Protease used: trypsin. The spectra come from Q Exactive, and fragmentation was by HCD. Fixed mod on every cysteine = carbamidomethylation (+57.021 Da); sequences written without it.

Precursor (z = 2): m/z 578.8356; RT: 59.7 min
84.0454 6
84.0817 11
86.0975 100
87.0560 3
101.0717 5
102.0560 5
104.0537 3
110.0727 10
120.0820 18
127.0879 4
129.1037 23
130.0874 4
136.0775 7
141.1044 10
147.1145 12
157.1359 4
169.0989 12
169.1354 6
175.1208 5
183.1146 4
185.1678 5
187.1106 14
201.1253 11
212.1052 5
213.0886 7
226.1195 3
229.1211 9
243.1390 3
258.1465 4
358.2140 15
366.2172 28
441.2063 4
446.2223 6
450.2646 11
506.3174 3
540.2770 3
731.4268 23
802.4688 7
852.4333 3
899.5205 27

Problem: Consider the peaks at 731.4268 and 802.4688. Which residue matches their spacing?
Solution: The step is 71.0420; alanine (A) has residue mass 71.0371 and matches it.

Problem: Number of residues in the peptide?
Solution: Residues: 11.

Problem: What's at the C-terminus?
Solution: R (arginine).

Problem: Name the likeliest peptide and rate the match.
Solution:
  SGLPAPQFAIR (firm, 98%)

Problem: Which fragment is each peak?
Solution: [(86.0975, "imm. L/I"), (366.2172, "y6 2+"), (899.5205, "y8"), (731.4268, "y6"), (120.0820, "imm. F"), (169.0989, "int(PA)"), (450.2646, "y8 2+"), (141.1044, "int(PA-CO)"), (802.4688, "y7"), (84.0454, "imm. Q-NH3"), (101.0717, "imm. Q"), (175.1208, "y1"), (258.1465, "b3"), (226.1195, "int(PQ)"), (506.3174, "y4"), (852.4333, "b9-NH3")]

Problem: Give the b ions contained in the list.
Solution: b3.

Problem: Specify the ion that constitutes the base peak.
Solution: You are looking at imm. L/I at m/z 86.0975, which corresponds to the immonium ion of leucine or isoleucine.

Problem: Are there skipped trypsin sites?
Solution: No missed sites.

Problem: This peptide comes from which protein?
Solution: WD repeat-containing protein 11 (WDR11, Q9BZH6), residues 461 to 471.